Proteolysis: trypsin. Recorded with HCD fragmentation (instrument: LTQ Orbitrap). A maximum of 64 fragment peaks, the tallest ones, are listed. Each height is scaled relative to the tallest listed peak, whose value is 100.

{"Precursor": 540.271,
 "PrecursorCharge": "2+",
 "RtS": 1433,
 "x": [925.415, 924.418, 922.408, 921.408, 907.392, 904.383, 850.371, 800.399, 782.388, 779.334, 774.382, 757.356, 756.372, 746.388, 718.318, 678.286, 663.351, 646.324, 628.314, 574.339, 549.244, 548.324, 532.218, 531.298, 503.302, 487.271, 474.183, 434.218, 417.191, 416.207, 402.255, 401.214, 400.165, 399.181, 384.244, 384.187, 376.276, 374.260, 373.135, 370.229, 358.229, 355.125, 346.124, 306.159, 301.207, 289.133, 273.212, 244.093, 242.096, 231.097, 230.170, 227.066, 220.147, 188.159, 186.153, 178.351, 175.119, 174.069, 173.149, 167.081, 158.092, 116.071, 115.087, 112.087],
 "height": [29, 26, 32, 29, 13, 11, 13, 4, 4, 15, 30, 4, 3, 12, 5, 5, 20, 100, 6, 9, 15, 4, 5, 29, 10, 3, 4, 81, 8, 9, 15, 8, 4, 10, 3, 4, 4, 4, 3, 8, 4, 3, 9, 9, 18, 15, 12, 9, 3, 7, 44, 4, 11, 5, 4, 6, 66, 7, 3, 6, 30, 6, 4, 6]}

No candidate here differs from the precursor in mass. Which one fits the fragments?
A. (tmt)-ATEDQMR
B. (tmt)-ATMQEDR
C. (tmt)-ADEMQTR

Choice A, (tmt)-ATEDQMR. Matched b and y ions per candidate: 11 for A, 5 for B and 3 for C.

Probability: 99%
Assignments: b4 at 646.324; y3 at 434.218; y1 at 175.119; tag ion at 230.170; y1-NH3 at 158.092; b5 at 774.382; b3 at 531.298; b1 at 301.207; y6 at 779.334; b2 at 402.255; y4 at 549.244; y2-NH3 at 289.133; a5 at 746.388; a1 at 273.212; a3 at 503.302; DQ internal at 244.093; y2 at 306.159; y3-H2O at 416.207; TED internal at 346.124; y3-NH3 at 417.191; TE internal at 231.097; Imm-R-NH3 at 112.087; b4-H2O at 628.314; y5 at 678.286; y4-NH3 at 532.218; TEDQ internal at 474.183; b5-NH3 at 757.356; a2 at 374.260; b5-H2O at 756.372; EDQ internal at 373.135; EDQ-H2O internal at 355.125; b2-H2O at 384.244